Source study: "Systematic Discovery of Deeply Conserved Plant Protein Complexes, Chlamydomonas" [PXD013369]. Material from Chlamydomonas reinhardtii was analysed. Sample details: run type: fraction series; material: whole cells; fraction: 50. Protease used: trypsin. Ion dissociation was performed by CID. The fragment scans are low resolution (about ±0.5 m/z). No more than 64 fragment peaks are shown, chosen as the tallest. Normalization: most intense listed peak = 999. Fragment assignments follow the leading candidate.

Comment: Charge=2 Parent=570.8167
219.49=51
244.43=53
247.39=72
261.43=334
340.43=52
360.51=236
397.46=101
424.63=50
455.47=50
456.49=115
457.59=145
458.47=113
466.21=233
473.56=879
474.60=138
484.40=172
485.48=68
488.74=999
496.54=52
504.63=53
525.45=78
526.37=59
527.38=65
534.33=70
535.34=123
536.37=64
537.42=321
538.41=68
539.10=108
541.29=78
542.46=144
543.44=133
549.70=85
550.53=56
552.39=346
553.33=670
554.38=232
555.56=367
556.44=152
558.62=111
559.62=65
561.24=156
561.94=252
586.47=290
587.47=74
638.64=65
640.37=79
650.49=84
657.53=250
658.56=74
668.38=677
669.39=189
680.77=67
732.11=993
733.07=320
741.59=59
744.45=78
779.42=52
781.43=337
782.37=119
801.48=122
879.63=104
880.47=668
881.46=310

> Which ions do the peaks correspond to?
| m/z | ion |
|---|---|
| 473.56 | y_4 |
| 668.38 | b_7 |
| 880.47 | b_9 |
| 555.56 | b_6 |
| 781.43 | b_8 |
| 261.43 | y_2 |
| 537.42 | b_6-18 |
| 881.46 | b_9 M+1 |
| 586.47 | y_5 |
| 561.94 | precursor-18^2 |
| 657.53 | y_6 |
| 360.51 | y_3 |
| 466.21 | b_5-18 |
| 669.39 | b_7 M+1 |
| 484.40 | b_5 |
| 556.44 | b_6 M+1 |
| 474.60 | y_4 M+1 |
| 801.48 | y_8 |
| 782.37 | b_8 M+1 |
| 456.49 | y_4-17 or a_5 |
| 397.46 | b_4 |
| 650.49 | b_7-18 |
| 587.47 | y_5 M+1 |
| 658.56 | y_6 M+1 |
| 485.48 | b_5 M+1 |
| 527.38 | a_6 |
| 340.43 | b_3 |
| 455.47 | y_4-18 |

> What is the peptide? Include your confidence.
[Gln->pyro-Glu]-QDLGSAILVNK
Confidence: 99%

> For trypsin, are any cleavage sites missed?
There are none.

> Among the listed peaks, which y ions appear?
y2, y3, y4, y5, y6 and y8.

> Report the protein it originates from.
Peptidase C1A papain C-terminal domain-containing protein (CHLRE_01g010832v5, A0A2K3E5G0), residues 110 to 120.

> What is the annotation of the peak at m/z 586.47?
The m/z 586.47 peak is y_5, meaning the last 5 residues (ILVNK), charge 1+.